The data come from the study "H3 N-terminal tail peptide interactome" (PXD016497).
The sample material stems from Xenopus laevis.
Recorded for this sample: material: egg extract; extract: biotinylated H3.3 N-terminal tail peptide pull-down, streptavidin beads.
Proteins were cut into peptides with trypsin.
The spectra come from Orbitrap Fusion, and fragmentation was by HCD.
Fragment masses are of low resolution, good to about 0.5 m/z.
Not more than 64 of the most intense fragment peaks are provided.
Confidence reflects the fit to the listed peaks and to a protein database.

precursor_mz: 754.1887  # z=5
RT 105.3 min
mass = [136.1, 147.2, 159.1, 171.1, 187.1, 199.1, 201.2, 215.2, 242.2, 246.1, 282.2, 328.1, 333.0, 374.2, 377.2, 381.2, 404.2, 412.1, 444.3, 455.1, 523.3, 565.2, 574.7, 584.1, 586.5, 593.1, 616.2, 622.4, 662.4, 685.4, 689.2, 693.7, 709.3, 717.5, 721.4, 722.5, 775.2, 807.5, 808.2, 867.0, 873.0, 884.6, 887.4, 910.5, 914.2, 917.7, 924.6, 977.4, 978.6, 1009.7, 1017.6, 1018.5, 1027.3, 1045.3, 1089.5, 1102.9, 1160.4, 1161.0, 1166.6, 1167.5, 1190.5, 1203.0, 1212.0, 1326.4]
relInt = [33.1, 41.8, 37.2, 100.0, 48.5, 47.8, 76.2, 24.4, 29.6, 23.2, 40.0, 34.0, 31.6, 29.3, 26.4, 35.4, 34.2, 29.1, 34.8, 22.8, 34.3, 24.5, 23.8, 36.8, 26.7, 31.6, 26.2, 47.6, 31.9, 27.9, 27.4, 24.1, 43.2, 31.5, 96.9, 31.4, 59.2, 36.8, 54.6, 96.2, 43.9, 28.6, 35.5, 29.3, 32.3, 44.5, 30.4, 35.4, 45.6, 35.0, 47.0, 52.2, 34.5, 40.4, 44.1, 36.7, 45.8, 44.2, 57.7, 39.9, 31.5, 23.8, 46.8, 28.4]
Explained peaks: 147.2 = y1, 246.1 = y2, 377.2 = y3, 662.4 = y5, 977.4 = y8, 1190.5 = y10, 1009.7 = y17²⁺, 1045.3 = y18²⁺, 1160.4 = y20²⁺, 1212.0 = y21²⁺, 808.2 = y21³⁺, 199.1 = b2, 593.1 = b6, 721.4 = b7, 1018.5 = b10, 171.1 = a2, 565.2 = a6, 1203.0 = y21-NH3²⁺ or y21-H2O²⁺, 159.1 = W immonium, 722.5 = b7 13C
Possible sequences:
1) VVSGHLQPSLVDLCTEAAERLDDKNVSDLWVMVK - 99%
Monoisotopic mass: 3765.9070 Da; Precursor mass error: +0.0 ppm; Explained intensity: 34%; Backbone bonds with an ion: 14 of 33; Protein: Nuclear pore complex protein Nup93 (nup93, Q7ZX96); Position in protein: 196-229; Neutral mass: 3765.907 Da; Stretches of unproven order: S3-L6, P8-L10, V11-L13, T15-E16, A18-K24, N25-V26, S27-L29, W30-V31